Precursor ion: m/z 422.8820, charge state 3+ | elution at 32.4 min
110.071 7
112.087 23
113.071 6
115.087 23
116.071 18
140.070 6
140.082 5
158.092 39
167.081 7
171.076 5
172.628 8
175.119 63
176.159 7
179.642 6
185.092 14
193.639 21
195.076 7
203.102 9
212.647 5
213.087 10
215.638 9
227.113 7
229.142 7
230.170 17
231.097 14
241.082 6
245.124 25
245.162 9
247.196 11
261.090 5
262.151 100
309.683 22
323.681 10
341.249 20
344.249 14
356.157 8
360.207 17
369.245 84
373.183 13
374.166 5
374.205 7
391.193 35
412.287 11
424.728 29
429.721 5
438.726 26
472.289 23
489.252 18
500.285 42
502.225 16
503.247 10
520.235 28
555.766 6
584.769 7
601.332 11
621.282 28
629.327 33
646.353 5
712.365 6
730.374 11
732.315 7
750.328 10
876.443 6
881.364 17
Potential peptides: {"[TMT6plex]-RMETEESR": "99%"}
Mods: a TMT 6/10/11-plex tag on the N-terminus; Precursor mass error: +0.4 ppm; Matched intensity: 59%; Bond coverage: 7 of 7; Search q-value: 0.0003; Organism: Homo sapiens; Precursor neutral mass: 1265.624 Da; Order taken from the database: none
Interpreted peaks: 262.151 -> y2, 175.119 -> y1, 500.285 -> b2-NH3, 158.092 -> y1-NH3, 391.193 -> y3, 629.327 -> b3-NH3, 621.282 -> y5, 520.235 -> y4, 438.726 -> b5++, 245.124 -> y2-NH3, 112.087 -> Imm-R-NH3, 193.639 -> b1++, 230.170 -> tag ion, 881.364 -> y7, 502.225 -> y4-H2O, 231.097 -> int. ET, 373.183 -> y3-H2O, 730.374 -> b4-NH3, 503.247 -> b6++, 213.087 -> int. ET-H2O, 323.681 -> b3++, 750.328 -> y6, 203.102 -> int. ET-CO, 374.205 -> b4++, 732.315 -> y6-H2O, 876.443 -> b5, 261.090 -> int. ME, 374.166 -> y3-NH3, 646.353 -> b3, 429.721 -> b5-H2O++

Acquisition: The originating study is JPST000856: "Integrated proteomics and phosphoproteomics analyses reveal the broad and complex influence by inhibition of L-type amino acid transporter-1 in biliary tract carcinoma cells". The origin of the sample is Homo sapiens. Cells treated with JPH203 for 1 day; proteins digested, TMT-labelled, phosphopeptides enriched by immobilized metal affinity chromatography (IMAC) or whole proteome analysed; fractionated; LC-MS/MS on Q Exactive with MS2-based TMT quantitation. Experimental condition: strain: KKU-213; material: biliary tract cancer cells; extract: whole proteome. Digest: trypsin. Instrument | Q Exactive.